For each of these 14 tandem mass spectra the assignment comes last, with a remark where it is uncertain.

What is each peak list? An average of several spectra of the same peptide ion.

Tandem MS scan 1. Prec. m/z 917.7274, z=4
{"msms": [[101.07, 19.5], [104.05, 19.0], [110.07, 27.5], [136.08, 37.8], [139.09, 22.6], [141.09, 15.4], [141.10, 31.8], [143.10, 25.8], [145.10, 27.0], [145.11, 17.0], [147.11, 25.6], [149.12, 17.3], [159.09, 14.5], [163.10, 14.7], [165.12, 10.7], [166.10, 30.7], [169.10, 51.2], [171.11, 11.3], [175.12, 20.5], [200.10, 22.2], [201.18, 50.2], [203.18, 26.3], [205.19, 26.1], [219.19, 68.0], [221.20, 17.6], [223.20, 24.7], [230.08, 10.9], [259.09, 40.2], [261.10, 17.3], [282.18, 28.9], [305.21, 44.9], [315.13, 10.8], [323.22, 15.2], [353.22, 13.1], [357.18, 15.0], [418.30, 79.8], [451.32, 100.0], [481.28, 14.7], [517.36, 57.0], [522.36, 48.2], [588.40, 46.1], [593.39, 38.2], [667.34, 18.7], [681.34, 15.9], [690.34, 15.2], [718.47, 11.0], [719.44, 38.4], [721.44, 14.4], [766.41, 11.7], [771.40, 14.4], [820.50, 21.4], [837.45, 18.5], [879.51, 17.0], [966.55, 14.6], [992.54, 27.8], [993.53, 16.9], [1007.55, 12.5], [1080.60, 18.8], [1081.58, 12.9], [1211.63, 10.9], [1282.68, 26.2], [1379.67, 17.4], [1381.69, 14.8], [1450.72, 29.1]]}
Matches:
1. [iTRAQ8plex]-LVAMTGDGTNDAPALAQADVAVAMNSGTQAAK[iTRAQ8plex]	secure
Chemical formula: C140[13C]14H259N43[15N]2O53S2
What each peak is:
y1	451.32
y2	522.36
y3	593.39
y4	721.44
y6	879.51
y7	966.55
y8	1080.60
y9	1211.63
y10	1282.68
b1	418.30
b2	517.36
b3	588.40
b4	719.44
b5	820.50
b7	992.54
b11	1379.67
b12	1450.72
int(GDG)	230.08
int(PAL)	282.18
int(QAD)	315.13
int(APAL)	353.22
int(ADVA)	357.18
int(PALAQ)	481.28
imm Q	101.07
imm M	104.05
tag ion	305.21
b7 13C	993.53
y8 13C	1081.58

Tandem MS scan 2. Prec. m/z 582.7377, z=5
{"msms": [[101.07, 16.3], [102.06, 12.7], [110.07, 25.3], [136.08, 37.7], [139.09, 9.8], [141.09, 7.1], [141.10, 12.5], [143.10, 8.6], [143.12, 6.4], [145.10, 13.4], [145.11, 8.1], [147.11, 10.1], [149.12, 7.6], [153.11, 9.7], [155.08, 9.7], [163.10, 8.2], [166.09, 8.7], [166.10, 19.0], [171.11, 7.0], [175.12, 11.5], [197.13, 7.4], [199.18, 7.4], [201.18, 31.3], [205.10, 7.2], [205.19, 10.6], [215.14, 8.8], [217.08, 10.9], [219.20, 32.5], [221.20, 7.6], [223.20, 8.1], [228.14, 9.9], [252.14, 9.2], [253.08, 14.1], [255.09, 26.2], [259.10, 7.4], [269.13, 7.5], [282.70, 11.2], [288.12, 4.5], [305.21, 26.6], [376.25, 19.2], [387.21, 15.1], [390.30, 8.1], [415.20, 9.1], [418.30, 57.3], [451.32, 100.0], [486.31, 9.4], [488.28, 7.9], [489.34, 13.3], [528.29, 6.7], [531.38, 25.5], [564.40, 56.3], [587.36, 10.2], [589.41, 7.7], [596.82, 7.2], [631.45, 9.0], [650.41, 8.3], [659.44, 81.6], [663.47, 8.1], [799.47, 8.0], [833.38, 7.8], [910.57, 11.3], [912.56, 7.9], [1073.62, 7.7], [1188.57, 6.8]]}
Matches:
1. [iTRAQ8plex]-LIGAPPGYVGFDQGGLLTDAVIK[iTRAQ8plex]	probable
Chemical formula: C121[13C]14H217N31[15N]2O37
What each peak is:
y1	451.32
y2	564.40
y2^2+	282.70
y3	663.47
b1	418.30
b2	531.38
b4	659.44
b7	910.57
b8	1073.62
a1	390.30
a4	631.45
int(IG-CO)	143.12
int(PG)	155.08
int(IG)	171.11
int(LT-H2O)	197.13
int(GF)	205.10
int(LT)	215.14
int(TD)	217.08
int(GGL)	228.14
int(PPG)	252.14
int(TDA)	288.12
int(PPGY)	415.20
imm Q	101.07
imm Y	136.08
tag ion	305.21

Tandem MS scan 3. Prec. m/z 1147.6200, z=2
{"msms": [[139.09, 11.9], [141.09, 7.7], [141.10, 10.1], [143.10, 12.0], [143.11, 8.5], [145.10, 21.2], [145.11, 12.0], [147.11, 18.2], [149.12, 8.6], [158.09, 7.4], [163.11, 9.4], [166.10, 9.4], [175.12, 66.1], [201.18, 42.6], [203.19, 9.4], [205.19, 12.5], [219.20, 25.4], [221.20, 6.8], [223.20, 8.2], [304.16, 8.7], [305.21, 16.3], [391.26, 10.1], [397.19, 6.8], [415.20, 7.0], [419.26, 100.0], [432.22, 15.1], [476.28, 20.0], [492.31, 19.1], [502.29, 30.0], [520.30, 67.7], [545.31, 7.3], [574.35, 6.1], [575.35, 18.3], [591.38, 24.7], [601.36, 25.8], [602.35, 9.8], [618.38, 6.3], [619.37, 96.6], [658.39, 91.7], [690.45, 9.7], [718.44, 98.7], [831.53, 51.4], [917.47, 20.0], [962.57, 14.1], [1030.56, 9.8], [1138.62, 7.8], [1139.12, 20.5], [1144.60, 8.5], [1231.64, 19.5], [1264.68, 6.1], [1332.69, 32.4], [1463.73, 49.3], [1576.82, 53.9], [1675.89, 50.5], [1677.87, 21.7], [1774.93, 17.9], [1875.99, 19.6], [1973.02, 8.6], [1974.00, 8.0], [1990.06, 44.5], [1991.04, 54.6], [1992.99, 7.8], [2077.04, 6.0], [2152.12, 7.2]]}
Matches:
1. [iTRAQ8plex]-NTVVIMTSNLGSDLIQER	secure
Chemical formula: C90[13C]7H168N27[15N]O33S
What each peak is:
y1	175.12
y2	304.16
y3	432.22
y4	545.31
y5	658.39
y8	917.47
y9	1030.56
y10	1144.60
y11	1231.64
y12	1332.69
y13	1463.73
y14	1576.82
y15	1675.89
y16	1774.93
y17	1875.99
b1	419.26
b2	520.30
b3	619.37
b4	718.44
b5	831.53
b6	962.57
b9	1264.68
y1-NH3	158.09
y3-NH3	415.20
b2-H2O	502.29
b3-H2O	601.36
b3-NH3	602.35
a1	391.26
a2	492.31
a3	591.38
a4	690.45
precursor-H2O^2+	1138.62
precursor-NH3^2+	1139.12
tag ion	305.21

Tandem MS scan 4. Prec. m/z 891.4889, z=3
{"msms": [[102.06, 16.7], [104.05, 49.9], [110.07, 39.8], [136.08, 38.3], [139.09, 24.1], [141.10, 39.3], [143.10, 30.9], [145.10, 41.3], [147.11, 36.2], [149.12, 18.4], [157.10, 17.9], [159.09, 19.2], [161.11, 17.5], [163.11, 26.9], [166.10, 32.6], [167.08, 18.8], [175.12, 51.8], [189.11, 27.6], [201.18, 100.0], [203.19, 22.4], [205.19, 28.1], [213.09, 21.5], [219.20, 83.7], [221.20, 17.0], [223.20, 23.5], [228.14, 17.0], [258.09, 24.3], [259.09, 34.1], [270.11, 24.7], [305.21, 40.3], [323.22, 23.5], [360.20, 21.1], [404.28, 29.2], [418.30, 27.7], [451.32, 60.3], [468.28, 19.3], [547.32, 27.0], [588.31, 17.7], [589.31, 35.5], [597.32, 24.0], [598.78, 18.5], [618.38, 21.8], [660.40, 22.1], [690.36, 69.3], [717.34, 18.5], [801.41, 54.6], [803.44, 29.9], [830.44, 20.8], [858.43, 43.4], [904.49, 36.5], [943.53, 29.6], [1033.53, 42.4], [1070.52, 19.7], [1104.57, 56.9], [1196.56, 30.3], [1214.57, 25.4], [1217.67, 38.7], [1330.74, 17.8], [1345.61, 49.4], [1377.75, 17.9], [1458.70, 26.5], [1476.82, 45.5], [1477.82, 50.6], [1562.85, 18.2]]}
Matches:
1. [iTRAQ8plex]-NQILNLTTDNANILLQIDN[Deamidated]AR	favoured
2. [iTRAQ8plex]-NQILN[Deamidated]LTTDNANILLQIDNAR	outside chance
3. [iTRAQ8plex]-NQILNLTTDNANILLQ[Deamidated]IDNAR	outside chance
What each peak is, assuming the first:
y1	175.12
y5	589.31
y6	717.34
y7	830.44
y8	943.53
b2	547.32
b3	660.40
tag ion	305.21

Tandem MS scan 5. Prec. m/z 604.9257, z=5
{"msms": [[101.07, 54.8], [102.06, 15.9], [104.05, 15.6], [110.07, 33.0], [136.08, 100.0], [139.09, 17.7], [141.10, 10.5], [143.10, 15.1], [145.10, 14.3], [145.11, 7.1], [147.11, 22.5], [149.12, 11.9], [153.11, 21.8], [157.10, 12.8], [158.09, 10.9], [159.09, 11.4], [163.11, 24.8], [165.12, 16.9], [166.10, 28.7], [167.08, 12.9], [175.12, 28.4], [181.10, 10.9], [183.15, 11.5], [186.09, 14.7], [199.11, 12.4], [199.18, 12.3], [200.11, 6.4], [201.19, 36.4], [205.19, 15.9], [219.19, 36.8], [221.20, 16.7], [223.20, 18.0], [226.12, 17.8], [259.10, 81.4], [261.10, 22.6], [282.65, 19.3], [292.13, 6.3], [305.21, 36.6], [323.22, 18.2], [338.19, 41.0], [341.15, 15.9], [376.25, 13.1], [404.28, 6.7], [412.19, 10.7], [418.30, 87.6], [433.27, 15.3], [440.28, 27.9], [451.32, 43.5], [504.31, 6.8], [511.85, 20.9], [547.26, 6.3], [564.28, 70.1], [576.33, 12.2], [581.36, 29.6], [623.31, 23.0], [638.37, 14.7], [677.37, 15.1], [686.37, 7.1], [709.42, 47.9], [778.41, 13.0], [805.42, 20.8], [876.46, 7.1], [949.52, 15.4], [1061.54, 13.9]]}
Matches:
1. [iTRAQ8plex]-LYQPQDATTNPSLILNAAQIPEYR	probable
Chemical formula: C128[13C]7H214N35[15N]O42
What each peak is:
y1	175.12
y2	338.19
y4	564.28
y4^2+	282.65
y5	677.37
y6	805.42
y7	876.46
y9	1061.54
b1	418.30
b2	581.36
b3	709.42
y1-NH3	158.09
y4-NH3	547.26
int(PQD)	341.15
int(PQDA)	412.19
imm Q	101.07
imm E	102.06
imm Y	136.08
tag ion	305.21

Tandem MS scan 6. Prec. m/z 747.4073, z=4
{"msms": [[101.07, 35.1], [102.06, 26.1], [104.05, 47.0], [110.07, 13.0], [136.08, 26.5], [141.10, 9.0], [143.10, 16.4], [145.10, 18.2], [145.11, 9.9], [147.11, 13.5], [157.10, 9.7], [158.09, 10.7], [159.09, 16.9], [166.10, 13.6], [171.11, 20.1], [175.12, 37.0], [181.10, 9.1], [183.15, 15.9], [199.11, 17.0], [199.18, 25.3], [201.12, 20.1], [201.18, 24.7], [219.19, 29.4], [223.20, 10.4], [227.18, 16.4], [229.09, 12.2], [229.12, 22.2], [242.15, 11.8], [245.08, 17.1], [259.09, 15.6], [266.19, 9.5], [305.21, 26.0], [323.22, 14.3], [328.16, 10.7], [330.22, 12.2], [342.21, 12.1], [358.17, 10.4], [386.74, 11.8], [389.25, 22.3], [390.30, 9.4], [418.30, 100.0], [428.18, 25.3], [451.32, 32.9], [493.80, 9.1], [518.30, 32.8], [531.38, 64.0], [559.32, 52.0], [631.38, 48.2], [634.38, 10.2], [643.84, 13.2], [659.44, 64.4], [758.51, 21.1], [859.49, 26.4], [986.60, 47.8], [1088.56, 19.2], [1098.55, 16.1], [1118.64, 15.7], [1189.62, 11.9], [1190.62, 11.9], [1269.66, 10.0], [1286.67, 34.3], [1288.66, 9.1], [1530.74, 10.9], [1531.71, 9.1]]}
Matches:
1. [iTRAQ8plex]-LLQVGGNMLLLDEPTNDLDIETLR	secure
Chemical formula: C123[13C]7H220N33[15N]O43S
What each peak is:
y1	175.12
y3	389.25
y4	518.30
y5	631.38
y7	859.49
y9	1088.56
y10	1189.62
y11	1286.67
y11^2+	643.84
y13	1530.74
b1	418.30
b2	531.38
b3	659.44
b4	758.51
b7	986.60
y1-NH3	158.09
y11-NH3	1269.66
a1	390.30
int(VG)	157.10
int(PT-CO)	171.11
int(PT-H2O)	181.10
int(PT)	199.11
int(LL-CO)	199.18
int(LD-CO)	201.12
int(LL)	227.18
int(GGN)	229.09
int(LD)	229.12
int(LQ)	242.15
int(DE)	245.08
int(VGGN)	328.16
int(LLD)	342.21
int(LDE)	358.17
int(PTND)	428.18
imm Q	101.07
imm E	102.06
imm M	104.05
tag ion	305.21
y10 13C	1190.62

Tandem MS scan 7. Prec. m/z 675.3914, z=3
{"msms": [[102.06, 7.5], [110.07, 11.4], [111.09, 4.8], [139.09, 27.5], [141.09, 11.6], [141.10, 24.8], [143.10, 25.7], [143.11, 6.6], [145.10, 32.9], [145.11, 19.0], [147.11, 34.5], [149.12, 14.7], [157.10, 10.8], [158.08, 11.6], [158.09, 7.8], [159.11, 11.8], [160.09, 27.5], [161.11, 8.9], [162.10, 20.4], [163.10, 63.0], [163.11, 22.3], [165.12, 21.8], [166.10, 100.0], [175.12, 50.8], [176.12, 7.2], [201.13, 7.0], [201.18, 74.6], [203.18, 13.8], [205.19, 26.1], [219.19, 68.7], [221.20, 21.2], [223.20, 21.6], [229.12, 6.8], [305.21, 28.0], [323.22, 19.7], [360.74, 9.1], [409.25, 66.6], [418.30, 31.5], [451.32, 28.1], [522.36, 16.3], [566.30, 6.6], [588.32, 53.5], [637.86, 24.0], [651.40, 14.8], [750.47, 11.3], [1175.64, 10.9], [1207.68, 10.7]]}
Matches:
1. [iTRAQ8plex]-RIQN[Deamidated]AGTEVVEAK[iTRAQ8plex]	secure
Chemical formula: C73[13C]14H150N24[15N]2O28
What each peak is:
y1	451.32
y2	522.36
y3	651.40
y4	750.47
y9	1207.68
b4^2+	409.25
b8	1175.64
b8^2+	588.32
b9^2+	637.86
imm E	102.06
tag ion	305.21

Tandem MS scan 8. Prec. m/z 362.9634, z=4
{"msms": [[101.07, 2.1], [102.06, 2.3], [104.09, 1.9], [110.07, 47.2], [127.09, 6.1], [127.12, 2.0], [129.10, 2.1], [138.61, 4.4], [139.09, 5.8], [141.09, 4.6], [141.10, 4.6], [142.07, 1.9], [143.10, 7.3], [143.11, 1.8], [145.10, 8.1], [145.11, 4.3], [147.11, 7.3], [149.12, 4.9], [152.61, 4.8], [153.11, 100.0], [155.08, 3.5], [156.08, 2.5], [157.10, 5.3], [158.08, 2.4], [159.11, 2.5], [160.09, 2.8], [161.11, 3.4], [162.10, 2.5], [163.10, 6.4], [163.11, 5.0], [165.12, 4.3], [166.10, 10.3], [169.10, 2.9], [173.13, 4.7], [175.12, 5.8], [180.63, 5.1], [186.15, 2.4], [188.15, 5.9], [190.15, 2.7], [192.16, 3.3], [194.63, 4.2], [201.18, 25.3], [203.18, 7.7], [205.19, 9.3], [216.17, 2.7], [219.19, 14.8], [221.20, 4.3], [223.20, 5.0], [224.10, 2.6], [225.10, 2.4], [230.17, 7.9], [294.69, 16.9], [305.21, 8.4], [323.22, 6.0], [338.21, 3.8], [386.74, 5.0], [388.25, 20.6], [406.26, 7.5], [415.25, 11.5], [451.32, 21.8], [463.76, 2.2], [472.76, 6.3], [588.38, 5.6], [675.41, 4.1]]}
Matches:
1. [iTRAQ8plex]-TVDGPSHK[iTRAQ8plex]	secure
Chemical formula: C49[13C]14H105N17[15N]2O19
What each peak is:
y1	451.32
y2	588.38
y2^2+	294.69
y3	675.41
y3^2+	338.21
y4^2+	386.74
y5^2+	415.25
y6^2+	472.76
b1	406.26
y6-H2O^2+	463.76
imm H	110.07
tag ion	305.21

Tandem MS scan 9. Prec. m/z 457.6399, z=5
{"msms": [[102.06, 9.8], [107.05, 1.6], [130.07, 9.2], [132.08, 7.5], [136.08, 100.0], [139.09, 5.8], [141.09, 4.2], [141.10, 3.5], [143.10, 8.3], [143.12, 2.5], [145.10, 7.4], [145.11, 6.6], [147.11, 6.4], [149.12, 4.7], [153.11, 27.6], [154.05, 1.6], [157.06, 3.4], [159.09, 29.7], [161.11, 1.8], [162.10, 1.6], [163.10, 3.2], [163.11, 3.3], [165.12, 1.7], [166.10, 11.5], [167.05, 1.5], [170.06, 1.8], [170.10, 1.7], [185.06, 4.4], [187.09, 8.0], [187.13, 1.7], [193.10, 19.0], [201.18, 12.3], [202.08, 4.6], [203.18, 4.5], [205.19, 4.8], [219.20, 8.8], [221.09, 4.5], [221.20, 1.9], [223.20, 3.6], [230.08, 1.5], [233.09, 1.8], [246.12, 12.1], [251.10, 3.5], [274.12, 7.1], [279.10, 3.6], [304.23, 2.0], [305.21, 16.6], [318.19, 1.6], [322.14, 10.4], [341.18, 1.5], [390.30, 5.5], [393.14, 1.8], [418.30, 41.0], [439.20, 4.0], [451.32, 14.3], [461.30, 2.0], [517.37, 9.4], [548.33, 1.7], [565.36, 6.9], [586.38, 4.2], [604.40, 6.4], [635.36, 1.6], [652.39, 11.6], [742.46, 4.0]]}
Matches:
1. [iTRAQ8plex]-LVSWYDNETGYSNK[iTRAQ8plex]	probable
Chemical formula: C89[13C]14H154N24[15N]2O32
What each peak is:
y1	451.32
y2	565.36
y3	652.39
b1	418.30
b2	517.37
b3	604.40
y2-NH3	548.33
y3-NH3	635.36
y3-NH3^2+	318.19
b3-H2O	586.38
a1	390.30
int(GY-CO)	193.10
int(SN)	202.08
int(GY)	221.09
int(DN)	230.08
int(YS-H2O)	233.09
int(SW-CO)	246.12
int(YS)	251.10
int(SW)	274.12
int(YD)	279.10
int(TGY)	322.14
int(YDN)	393.14
imm E	102.06
imm Y	136.08
imm W	159.09
tag ion	305.21

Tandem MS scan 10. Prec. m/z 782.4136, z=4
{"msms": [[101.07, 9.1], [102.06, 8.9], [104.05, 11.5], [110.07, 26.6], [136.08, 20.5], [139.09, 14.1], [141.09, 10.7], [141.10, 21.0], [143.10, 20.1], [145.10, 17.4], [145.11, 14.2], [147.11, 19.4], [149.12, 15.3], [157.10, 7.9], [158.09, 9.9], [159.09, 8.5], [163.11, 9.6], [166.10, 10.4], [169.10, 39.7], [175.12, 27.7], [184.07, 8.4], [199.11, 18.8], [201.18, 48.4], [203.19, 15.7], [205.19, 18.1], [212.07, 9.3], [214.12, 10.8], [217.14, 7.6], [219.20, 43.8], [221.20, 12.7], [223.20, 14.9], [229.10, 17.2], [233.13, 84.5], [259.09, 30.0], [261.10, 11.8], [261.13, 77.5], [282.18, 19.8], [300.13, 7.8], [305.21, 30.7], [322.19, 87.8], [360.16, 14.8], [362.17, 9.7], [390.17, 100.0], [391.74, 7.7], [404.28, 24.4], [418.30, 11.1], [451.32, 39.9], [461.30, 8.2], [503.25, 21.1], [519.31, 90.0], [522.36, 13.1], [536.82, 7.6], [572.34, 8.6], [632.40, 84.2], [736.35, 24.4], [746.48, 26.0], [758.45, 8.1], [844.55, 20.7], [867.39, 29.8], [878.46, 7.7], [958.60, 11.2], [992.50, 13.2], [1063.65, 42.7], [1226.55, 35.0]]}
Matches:
1. [iTRAQ8plex]-VDILVNNAGGGGPK[iTRAQ8plex]PFDMPMADFR	secure
Chemical formula: C125[13C]14H220N36[15N]2O39S2
What each peak is:
y1	175.12
y2	322.19
y6	736.35
y7	867.39
y10	1226.55
y12^2+	878.46
y16^2+	992.50
b1	404.28
b2	519.31
b3	632.40
b5	844.55
b6	958.60
y1-NH3	158.09
int(GGGG)	229.10
int(NNA)	300.13
int(PFD)	360.16
imm M	104.05
tag ion	305.21

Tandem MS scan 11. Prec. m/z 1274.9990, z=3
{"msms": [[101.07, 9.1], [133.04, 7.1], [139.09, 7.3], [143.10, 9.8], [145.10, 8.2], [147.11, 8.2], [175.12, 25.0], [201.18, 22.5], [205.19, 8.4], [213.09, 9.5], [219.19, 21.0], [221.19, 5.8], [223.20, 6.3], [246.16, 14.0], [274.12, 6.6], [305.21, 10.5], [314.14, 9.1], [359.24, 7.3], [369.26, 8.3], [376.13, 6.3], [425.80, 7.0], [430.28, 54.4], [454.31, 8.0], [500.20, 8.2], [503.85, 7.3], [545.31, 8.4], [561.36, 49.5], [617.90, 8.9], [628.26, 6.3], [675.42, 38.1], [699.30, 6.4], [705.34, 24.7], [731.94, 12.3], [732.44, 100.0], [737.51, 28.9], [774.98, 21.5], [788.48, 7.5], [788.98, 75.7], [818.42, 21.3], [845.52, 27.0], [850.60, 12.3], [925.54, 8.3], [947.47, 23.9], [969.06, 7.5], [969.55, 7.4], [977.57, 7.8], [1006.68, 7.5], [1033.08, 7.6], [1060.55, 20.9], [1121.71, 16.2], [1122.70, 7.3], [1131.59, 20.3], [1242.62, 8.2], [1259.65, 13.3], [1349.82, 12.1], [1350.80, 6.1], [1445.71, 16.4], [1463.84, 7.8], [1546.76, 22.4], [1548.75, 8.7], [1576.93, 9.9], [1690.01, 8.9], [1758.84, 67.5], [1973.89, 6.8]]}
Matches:
1. [iTRAQ8plex]-K[iTRAQ8plex]LGVDIDNLLC[Carbamidomethyl]SQPDTGEQALEIC[Carbamidomethyl]DALAR	secure
Chemical formula: C148[13C]14H272N44[15N]2O55S2
What each peak is:
y1	175.12
y2	246.16
y3	359.24
y4	430.28
y5	545.31
y6	705.34
y7	818.42
y8	947.47
y9	1060.55
y10	1131.59
y11	1259.65
y13	1445.71
y14	1546.76
y16	1758.84
y18	1973.89
b1	737.51
b1^2+	369.26
b2	850.60
b2^2+	425.80
b3^2+	454.31
b4	1006.68
b4^2+	503.85
b5	1121.71
b5^2+	561.36
b6^2+	617.90
b7	1349.82
b7^2+	675.42
b8	1463.84
b8^2+	732.44
b9	1576.93
b9^2+	788.98
b10	1690.01
b10^2+	845.52
b11^2+	925.54
b12^2+	969.06
b13^2+	1033.08
y11-NH3	1242.62
int(PD)	213.09
int(LC[Carbamidomethyl])	274.12
int(PDT)	314.14
int(C[Carbamidomethyl]SQ)	376.13
int(PDTGE)	500.20
int(PDTGEQ)	628.26
imm Q	101.07
imm C(cam)	133.04
tag ion	305.21
b12^2+ 13C	969.55
b5 13C	1122.70
b7 13C	1350.80

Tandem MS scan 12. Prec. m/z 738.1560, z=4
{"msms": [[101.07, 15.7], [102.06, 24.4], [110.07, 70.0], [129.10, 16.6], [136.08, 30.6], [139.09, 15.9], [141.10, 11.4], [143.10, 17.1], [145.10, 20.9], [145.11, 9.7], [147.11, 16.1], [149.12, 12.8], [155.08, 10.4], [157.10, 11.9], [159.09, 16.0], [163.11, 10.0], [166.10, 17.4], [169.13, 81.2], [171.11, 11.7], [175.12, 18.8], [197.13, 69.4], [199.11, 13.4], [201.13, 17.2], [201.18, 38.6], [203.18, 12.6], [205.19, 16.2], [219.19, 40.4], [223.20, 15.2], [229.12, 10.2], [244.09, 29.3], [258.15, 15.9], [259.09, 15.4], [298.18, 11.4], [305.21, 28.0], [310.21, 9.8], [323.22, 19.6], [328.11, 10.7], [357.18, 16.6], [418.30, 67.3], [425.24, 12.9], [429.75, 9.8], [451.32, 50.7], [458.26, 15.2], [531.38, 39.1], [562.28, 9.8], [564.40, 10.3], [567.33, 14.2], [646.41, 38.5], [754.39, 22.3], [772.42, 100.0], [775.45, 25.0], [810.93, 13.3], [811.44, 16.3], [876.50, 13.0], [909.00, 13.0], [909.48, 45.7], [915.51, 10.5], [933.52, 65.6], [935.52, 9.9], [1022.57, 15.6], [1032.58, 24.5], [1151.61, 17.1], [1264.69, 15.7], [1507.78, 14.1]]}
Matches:
1. [iTRAQ8plex]-LIDETGVTPVIN[Deamidated]QIELHPLMQQR	secure
Chemical formula: C123[13C]7H217N34[15N]O40S
What each peak is:
y1	175.12
y4	562.28
y6	772.42
y7	909.48
y8	1022.57
y9	1151.61
y10	1264.69
y12	1507.78
y12^2+	754.39
y13^2+	810.93
y15^2+	909.00
b1	418.30
b2	531.38
b3	646.41
b4	775.45
b5	876.50
b6	933.52
b7	1032.58
b6-H2O	915.51
int(GV-CO)	129.10
int(GV)	157.10
int(PV-CO)	169.13
int(TP-CO)	171.11
int(PV)	197.13
int(TP)	199.11
int(VT)	201.13
int(ID)	229.12
int(N[Deamidated]Q)	244.09
int(TGV)	258.15
int(VTP)	298.18
int(PVI)	310.21
int(IN[Deamidated]Q)	357.18
int(PVIN[Deamidated])	425.24
imm Q	101.07
imm E	102.06
imm H	110.07
tag ion	305.21
y13^2+ 13C	811.44

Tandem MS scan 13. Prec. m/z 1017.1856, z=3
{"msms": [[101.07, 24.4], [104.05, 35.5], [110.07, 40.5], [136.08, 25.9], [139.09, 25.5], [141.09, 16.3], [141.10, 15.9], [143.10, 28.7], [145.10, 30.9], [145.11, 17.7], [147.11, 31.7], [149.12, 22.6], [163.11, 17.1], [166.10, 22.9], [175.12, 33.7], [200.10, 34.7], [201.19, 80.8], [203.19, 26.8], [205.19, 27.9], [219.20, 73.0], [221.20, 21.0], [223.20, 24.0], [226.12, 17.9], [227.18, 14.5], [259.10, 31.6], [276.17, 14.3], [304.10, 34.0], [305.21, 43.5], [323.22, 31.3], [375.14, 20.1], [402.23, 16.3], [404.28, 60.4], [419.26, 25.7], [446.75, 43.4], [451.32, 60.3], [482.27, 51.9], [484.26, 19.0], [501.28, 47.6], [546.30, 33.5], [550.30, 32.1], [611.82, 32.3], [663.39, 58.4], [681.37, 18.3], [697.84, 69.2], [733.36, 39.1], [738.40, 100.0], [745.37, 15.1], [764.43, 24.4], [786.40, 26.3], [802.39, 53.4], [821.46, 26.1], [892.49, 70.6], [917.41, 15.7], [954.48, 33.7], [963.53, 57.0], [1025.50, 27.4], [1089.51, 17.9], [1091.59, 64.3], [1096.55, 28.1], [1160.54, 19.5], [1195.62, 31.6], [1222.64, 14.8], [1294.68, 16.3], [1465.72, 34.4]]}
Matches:
1. [iTRAQ8plex]-NMITGAAQMDGAILVVAATDGPM[Oxidation]PQTR	secure
Chemical formula: C121[13C]7H217N36[15N]O42S3
What each peak is:
y1	175.12
y2	276.17
y4	501.28
y6	745.37
y7	802.39
y8	917.41
y10	1089.51
y11	1160.54
b1	419.26
b2	550.30
b3	663.39
b4	764.43
b5	821.46
b6	892.49
b7	963.53
b8	1091.59
b9	1222.64
b12	1465.72
y4-NH3	484.26
y6-CH4SO	681.37
y7-CH4SO	738.40
y9-CH4SO	954.48
y10-CH4SO	1025.50
y11-CH4SO	1096.55
y12-CH4SO	1195.62
y13-CH4SO	1294.68
int(GAA)	200.10
int(MDG)	304.10
int(QMD)	375.14
imm Q	101.07
imm M	104.05
tag ion	305.21

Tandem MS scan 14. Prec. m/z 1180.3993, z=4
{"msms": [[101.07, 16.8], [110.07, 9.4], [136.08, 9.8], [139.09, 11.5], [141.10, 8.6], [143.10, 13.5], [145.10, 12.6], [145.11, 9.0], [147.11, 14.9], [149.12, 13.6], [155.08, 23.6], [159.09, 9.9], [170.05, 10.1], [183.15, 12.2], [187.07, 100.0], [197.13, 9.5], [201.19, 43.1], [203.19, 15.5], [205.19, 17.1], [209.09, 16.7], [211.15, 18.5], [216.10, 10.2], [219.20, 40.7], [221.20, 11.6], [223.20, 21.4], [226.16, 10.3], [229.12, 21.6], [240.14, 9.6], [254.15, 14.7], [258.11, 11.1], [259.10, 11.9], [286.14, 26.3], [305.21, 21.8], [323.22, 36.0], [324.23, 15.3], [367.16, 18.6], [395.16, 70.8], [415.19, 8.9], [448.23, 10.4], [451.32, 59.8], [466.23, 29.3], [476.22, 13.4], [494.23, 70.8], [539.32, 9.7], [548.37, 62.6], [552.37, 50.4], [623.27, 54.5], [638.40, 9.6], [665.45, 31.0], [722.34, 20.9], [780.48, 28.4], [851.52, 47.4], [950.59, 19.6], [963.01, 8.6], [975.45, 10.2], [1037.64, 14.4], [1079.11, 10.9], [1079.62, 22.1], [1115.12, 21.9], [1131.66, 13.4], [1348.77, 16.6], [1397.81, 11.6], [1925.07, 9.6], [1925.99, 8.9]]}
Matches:
1. [iTRAQ8plex]-Q[Gln->pyro-Glu]PGEVEVPVIGGHSGVTILPLLSQVPGVSFTEQEVADLTK[iTRAQ8plex]	uncertain
What each peak is:
y1	451.32
y2	552.37
y3	665.45
y4	780.48
y5	851.52
y6	950.59
y7	1079.62
y15	1925.07
y15^2+	963.01
b19^2+	1079.11
b25^2+	1397.81
y3-H2O^2+	324.23
int(VPG)	254.15
int(GEV)	286.14
int(GEVE)	415.19
int(PLLSQ)	539.32
int(PLLSQV)	638.40
imm Q	101.07
imm H	110.07
tag ion	305.21

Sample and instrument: The biological material was derived from Escherichia coli. Precursors were fragmented using HCD.